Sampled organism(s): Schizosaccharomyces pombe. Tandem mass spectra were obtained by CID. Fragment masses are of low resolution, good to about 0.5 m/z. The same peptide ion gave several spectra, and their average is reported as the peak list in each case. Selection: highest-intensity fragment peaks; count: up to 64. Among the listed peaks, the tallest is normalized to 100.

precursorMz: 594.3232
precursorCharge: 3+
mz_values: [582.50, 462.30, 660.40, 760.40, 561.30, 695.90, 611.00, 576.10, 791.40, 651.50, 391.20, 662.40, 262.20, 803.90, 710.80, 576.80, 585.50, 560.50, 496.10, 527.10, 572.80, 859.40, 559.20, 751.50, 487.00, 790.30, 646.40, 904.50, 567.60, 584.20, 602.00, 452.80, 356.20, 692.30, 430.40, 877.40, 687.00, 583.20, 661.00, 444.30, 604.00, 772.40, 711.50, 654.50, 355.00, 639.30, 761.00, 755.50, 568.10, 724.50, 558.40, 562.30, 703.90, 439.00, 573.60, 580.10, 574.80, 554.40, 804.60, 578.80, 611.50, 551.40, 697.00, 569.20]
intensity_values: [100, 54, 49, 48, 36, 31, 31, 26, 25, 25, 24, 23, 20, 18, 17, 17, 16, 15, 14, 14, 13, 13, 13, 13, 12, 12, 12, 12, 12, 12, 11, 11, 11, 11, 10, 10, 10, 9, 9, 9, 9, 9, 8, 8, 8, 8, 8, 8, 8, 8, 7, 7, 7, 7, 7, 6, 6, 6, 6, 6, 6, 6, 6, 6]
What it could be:
1. AIHDALAVLSQTVAESR	0.99
PTMs: none | From protein: Probable T-complex protein 1 subunit beta (cct2, Q10147) | Location: 385-401 | Organism: Schizosaccharomyces pombe | Stretches of unproven order: A1-A7, S10-Q11
Fragment annotation: 262.20 -> y2+, 391.20 -> y3+, 452.80 -> b9++, 462.30 -> y4+, 496.10 -> y9++ or b10++, 551.40 -> b11-H2O++, 560.50 -> b11++, 561.30 -> y5+, 562.30 -> y5+ M+1, 602.00 -> b12-H2O++, 611.00 -> b12++, 651.50 -> b13-H2O++, 660.40 -> b13++, 662.40 -> y6+, 687.00 -> b14-H2O++, 692.30 -> b7+, 695.90 -> b14++, 751.50 -> b15-H2O++, 760.40 -> b15++, 772.40 -> y7-H2O+, 791.40 -> b8+, 803.90 -> b16++, 877.40 -> y8+, 904.50 -> b9+